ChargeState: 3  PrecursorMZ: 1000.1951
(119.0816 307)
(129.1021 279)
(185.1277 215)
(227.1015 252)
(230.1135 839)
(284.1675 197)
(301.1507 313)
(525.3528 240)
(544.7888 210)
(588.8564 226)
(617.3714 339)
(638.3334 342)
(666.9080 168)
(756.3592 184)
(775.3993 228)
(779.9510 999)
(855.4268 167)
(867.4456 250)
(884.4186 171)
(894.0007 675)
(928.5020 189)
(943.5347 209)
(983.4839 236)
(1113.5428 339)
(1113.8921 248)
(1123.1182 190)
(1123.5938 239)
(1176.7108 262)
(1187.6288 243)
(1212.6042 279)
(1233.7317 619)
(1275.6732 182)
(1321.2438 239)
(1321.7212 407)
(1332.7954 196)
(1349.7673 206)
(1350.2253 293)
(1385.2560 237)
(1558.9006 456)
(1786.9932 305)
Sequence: TQAGPGLELMDVPMPEVGPNDVLIKIHK - 0.90
Monoisotopic mass: 2997.5668 Da | Matched intensity: 67% | Cleavages seen: 13 of 27 | Protein match: L-threonine 3-dehydrogenase (tdh, B2UMC7) | Taxon: Akkermansia muciniphila | Observed mass: 2997.563 Da
Peaks accounted for:
(119.0816 307) (?)
(129.1021 279) (y1-H2O)
(185.1277 215) (?)
(227.1015 252) (internal-PE)
(230.1135 839) (b2)
(284.1675 197) (y2)
(301.1507 313) (b3)
(525.3528 240) (y4)
(544.7888 210) (?)
(588.8564 226) (y10^2+)
(617.3714 339) (y11^2+)
(638.3334 342) (?)
(666.9080 168) (y12^2+)
(756.3592 184) (?)
(775.3993 228) (?)
(779.9510 999) (y14^2+)
(855.4268 167) (?)
(867.4456 250) (b9)
(884.4186 171) (?)
(894.0007 675) (y16^2+)
(928.5020 189) (?)
(943.5347 209) (y17^2+)
(983.4839 236) (?)
(1113.5428 339) (b11)
(1113.8921 248) (?)
(1123.1182 190) (y20^2+)
(1123.5938 239) (?)
(1176.7108 262) (y10)
(1187.6288 243) (y21^2+)
(1212.6042 279) (b12)
(1233.7317 619) (y11)
(1275.6732 182) (?)
(1321.2438 239) (?)
(1321.7212 407) (?)
(1332.7954 196) (y12)
(1349.7673 206) (?)
(1350.2253 293) (?)
(1385.2560 237) (y26^2+)
(1558.9006 456) (y14)
(1786.9932 305) (y16)

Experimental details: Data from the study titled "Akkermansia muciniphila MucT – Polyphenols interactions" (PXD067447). Species: Akkermansia muciniphila ATCC BAA-835. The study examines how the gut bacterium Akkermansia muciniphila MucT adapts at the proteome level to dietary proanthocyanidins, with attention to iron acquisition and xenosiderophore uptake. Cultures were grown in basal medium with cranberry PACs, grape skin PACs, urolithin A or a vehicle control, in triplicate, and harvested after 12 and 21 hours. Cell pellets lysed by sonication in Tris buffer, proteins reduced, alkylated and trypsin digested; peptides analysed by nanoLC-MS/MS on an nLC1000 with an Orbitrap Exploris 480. Conditions of this sample: strain: MucT (ATCC BAA-835); material: cells; medium: basal medium; treatment: vehicle control; time: 12 h. Peptides were generated by digestion with trypsin. MS/MS on Orbitrap Exploris 480, fragmentation by HCD.